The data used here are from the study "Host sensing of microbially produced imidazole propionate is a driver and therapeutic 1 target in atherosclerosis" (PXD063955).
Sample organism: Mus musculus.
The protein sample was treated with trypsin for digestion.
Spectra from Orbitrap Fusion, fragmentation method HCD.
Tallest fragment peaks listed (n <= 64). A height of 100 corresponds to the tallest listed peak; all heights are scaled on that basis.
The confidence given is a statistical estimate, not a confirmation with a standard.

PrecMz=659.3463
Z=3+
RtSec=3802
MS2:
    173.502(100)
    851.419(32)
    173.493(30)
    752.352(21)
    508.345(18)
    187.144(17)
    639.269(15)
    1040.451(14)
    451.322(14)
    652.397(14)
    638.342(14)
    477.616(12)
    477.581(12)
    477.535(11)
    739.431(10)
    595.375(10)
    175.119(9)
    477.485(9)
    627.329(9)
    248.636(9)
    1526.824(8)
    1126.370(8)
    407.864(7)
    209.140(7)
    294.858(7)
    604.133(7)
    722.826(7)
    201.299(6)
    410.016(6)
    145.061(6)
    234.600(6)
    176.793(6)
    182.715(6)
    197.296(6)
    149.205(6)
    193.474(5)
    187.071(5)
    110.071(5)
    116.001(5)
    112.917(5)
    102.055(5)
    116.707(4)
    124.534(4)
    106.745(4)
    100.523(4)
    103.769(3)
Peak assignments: 102.055 imm. E | 110.071 imm. H | 209.140 a2 | 451.322 y1 | 508.345 y2 | 595.375 y3 | 639.269 b5 | 652.397 y4 | 739.431 y5 | 752.352 b6 | 851.419 b7
Call: HVNQC[Carbamidomethyl]IVISGESGSGK[TMTpro]
Confidence: almost certain
Modified residues: carbamidomethylation on C5 and a TMTpro tag on K16
Formula: C76[13C]7H139N23[15N]2O28S
Calculated mass: 1975.0118 Da
Explained intensity: 29%
Bonds covered: 8 of 15
Protein match: Unconventional myosin-IXb (Myo9b, Q9QY06)
Position in protein: 230-245
Measured neutral mass: 1975.017 Da